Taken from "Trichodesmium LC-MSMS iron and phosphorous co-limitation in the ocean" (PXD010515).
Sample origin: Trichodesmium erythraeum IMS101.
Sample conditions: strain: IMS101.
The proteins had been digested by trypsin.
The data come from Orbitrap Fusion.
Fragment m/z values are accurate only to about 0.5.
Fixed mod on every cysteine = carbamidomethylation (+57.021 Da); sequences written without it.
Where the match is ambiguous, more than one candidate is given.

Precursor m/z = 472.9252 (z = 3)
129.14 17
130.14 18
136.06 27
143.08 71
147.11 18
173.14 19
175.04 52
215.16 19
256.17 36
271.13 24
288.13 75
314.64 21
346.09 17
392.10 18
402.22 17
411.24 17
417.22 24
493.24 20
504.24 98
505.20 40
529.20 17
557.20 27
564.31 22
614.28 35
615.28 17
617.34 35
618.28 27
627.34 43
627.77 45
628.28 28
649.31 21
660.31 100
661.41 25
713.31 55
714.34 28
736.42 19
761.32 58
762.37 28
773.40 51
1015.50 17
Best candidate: VM(+15.99)RPGVGSLSELR
Certainty: 99%
Formula: C59H105N19O19S
Calculated monoisotopic mass: 1415.7555 Da
Precursor mass error: -1.2 ppm
Intensity explained: 43%
Bond coverage: 8 of 12
Observed mass: 1415.754 Da
Residues the ladder does not order: V1-G5
Interpreted peaks:
ion	m/z
y1	175.04
y2-17	271.13
y2	288.13
b8-17^2 or b8-18^2	392.10
y3	417.22
y4	504.24
y4+i	505.20
a5	529.20
b5	557.20
y5	617.34
b7	713.31
b7+i	714.34
y7	761.32
y7+i	762.37